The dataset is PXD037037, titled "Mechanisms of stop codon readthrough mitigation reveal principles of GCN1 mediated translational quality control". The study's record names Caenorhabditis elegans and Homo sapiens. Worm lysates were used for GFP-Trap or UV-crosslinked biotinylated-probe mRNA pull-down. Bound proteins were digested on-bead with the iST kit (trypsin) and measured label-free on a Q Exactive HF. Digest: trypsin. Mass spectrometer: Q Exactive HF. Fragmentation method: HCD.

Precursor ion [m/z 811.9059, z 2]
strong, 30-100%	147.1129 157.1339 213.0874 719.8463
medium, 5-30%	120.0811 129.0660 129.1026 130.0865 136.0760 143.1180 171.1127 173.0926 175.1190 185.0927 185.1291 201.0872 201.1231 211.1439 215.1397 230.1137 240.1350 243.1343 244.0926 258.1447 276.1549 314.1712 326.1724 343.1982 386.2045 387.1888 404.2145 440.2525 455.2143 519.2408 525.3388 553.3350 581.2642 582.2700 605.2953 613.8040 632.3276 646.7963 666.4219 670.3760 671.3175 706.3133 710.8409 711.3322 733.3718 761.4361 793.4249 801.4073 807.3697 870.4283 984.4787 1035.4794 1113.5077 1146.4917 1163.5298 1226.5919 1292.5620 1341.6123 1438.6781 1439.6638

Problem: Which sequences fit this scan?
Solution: AIPDLENHTLDQEK [almost certain]

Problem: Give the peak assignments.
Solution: y1-H2O at 129.10 | y1-NH3 at 130.09 | y1 at 147.11 | a2 at 157.13 | int. PD-CO at 185.09 | b2 at 185.13 | int. IP at 211.14 | int. PD at 213.09 | int. TL at 215.14 | int. LE at 243.13 | int. EN at 244.09 | y2-H2O at 258.14 | y2 at 276.15 | int. IPD at 326.17 | y3-H2O at 386.20 | y3-NH3 at 387.19 | y3 at 404.21 | int. PDLE at 455.21 | y4 at 519.24 | y10-NH3(2+) at 605.30 | y10(2+) at 613.80 | y5 at 632.33 | y11(2+) at 671.32 | int. PDLENH at 706.31 | y12-H2O(2+) at 710.84 | y12-NH3(2+) at 711.33 | y12(2+) at 719.85 | y6 at 733.37 | y7 at 870.43 | y8 at 984.48 | y9 at 1113.51 | y10 at 1226.59 | y11 at 1341.61 | y12 at 1438.68

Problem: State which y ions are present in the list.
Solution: y1, y2, y3, y4, y5, y6, y7, y8, y9, y10, y11 and y12.

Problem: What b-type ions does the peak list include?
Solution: b2.